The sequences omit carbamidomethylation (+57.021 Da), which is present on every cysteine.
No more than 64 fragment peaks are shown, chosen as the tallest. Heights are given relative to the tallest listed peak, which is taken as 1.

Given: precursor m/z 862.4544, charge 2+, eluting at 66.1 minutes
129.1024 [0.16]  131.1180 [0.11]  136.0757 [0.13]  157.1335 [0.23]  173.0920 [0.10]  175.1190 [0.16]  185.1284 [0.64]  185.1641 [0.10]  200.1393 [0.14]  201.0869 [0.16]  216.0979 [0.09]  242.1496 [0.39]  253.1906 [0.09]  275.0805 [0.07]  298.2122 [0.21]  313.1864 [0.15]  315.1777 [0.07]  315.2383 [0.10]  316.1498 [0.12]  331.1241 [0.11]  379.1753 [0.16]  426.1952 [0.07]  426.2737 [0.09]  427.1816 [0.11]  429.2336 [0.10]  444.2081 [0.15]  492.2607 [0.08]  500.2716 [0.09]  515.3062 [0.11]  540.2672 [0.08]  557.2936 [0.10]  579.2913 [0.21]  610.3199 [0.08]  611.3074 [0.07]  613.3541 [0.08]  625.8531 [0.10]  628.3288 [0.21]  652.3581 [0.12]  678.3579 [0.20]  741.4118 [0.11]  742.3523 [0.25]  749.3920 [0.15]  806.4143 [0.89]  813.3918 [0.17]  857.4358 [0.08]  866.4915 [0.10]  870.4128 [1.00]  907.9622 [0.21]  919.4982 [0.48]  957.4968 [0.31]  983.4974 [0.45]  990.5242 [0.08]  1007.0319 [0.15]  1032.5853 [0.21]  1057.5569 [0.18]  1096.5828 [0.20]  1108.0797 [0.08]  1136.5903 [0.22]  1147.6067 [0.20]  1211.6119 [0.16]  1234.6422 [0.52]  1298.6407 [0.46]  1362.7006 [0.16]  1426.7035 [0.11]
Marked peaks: 136.0757 immonium Y | 157.1335 a2 | 175.1190 y1 | 185.1284 b2 | 216.0979 int QS | 242.1496 int LQ | 298.2122 b3 | 313.1864 int ALQ | 315.1777 y3-CH4SO | 316.1498 int SDL | 331.1241 int QSD | 379.1753 y3 | 426.2737 b4 | 429.2336 int SDLL | 444.2081 int LQSD | 492.2607 y4 | 579.2913 y5 | 610.3199 b6-H2O | 611.3074 b6-NH3 | 628.3288 b6 | 678.3579 y6-CH4SO | 741.4118 b7 | 742.3523 y6 | 749.3920 y7-CH4SO | 806.4143 y8-CH4SO | 813.3918 y7 | 870.4128 y8 | 919.4982 y9-CH4SO | 983.4974 y9 | 1032.5853 y10-CH4SO | 1096.5828 y10 | 1147.6067 y11-CH4SO | 1211.6119 y11 | 1234.6422 y12-CH4SO | 1298.6407 y12 | 1362.7006 y13-CH4SO | 1426.7035 y13
Best candidate: IALQSDLLGAYSLGM[Oxidation]R
Match probability: 0.50
Other contenders: IAIQSDLLGAYSLGM[Oxidation]R (prob. 0.50)
I/L variants: identical fragment masses.

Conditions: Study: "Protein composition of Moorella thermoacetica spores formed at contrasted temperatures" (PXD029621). The material is from Moorella thermoacetica ATCC 39073. Experimental condition: strain: ATCC 39073; material: spores; treatment: sporulation at 55 °C; medium: meat liver agar; extract: total spore protein extract. The protein sample was treated with trypsin for digestion. Setup: Exactive Plus, HCD.